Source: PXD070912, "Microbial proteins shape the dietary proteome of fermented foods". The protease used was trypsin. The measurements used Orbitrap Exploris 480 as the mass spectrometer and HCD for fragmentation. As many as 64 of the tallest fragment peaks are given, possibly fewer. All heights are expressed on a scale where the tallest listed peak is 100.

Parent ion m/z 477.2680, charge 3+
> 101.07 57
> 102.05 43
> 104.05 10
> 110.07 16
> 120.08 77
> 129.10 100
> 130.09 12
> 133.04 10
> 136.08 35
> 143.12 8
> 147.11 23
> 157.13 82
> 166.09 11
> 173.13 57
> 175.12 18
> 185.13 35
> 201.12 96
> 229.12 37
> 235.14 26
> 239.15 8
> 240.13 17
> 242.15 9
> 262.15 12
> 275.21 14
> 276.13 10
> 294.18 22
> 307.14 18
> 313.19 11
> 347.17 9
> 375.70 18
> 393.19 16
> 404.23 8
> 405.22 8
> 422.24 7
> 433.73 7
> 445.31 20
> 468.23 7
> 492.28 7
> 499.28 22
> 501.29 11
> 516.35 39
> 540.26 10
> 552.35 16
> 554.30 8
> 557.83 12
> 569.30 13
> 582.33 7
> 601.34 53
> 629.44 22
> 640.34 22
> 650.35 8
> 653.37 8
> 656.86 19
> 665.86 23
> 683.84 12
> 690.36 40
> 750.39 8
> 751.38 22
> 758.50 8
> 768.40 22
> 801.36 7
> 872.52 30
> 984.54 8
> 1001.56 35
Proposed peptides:
- VESLENELAGLKK (confidence 99%)
Modifications: none
Monoisotopic mass: 1428.7824 Da
Mass error: -0.2 ppm
Intensity explained: 43%
Fragment matches: y1 147.11; y2 275.21; y4 445.31; y5 516.35; y6 629.44; y8 872.52; y9 1001.56; y9++ 501.29; y10++ 557.83; y11++ 601.34; y12++ 665.86; b2 229.12; b7 801.36; y1-H2O 129.10; y1-NH3 130.09; y9-NH3 984.54; y9-H2O++ 492.28; y12-H2O++ 656.86; b5-H2O 540.26; a2 201.12; int(LAG) 242.15; imm(E) 102.05